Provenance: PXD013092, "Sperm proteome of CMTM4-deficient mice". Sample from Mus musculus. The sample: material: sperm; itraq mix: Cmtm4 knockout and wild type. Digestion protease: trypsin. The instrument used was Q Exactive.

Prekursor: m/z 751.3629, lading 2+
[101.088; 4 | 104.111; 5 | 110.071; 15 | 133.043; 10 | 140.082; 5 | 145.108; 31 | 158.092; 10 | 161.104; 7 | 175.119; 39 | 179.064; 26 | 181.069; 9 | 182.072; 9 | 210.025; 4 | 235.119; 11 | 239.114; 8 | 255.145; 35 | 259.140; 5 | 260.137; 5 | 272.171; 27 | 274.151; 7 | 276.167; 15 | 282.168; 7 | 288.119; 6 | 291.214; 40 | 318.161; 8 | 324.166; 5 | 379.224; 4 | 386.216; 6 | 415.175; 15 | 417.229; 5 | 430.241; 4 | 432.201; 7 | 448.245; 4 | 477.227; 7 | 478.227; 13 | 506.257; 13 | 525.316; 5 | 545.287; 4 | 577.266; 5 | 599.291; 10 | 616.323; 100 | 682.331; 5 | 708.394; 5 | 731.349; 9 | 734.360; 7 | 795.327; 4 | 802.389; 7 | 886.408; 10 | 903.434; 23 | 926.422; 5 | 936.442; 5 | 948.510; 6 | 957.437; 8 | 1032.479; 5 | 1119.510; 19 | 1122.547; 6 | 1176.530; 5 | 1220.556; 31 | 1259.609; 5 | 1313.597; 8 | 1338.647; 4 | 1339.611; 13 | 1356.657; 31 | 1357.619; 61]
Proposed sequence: (itraq4)-HTSETADALC(cam)PR
Probability: 0.99
Not ruled out: none in contention
PTMs: an iTRAQ 4-plex tag on the N-terminus and carbamidomethylation on C10; Formula: C58[13C]3H100N19[15N]O22S; Bond coverage: 11 of 11; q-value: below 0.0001; Source protein: Isoleucine--tRNA ligase, mitochondrial (Iars2, Q8BIJ6); Protein positions: 993-1004; Organism: Mus musculus; Order taken from the database: none
Marked peaks:
* 110.071 = immonium H
* 133.043 = immonium C(cam)
* 145.108 = tag ion
* 158.092 = y1-NH3
* 175.119 = y1
* 255.145 = y2-NH3
* 272.171 = y2
* 282.168 = b1
* 288.119 = internal TAD
* 415.175 = y3-NH3
* 432.201 = y3
* 545.287 = y4
* 599.291 = b4
* 616.323 = y5
* 682.331 = b5-H2O
* 731.349 = y6
* 802.389 = y7
* 886.408 = b7
* 903.434 = y8
* 957.437 = b8
* 1032.479 = y9
* 1119.510 = y10
* 1220.556 = y11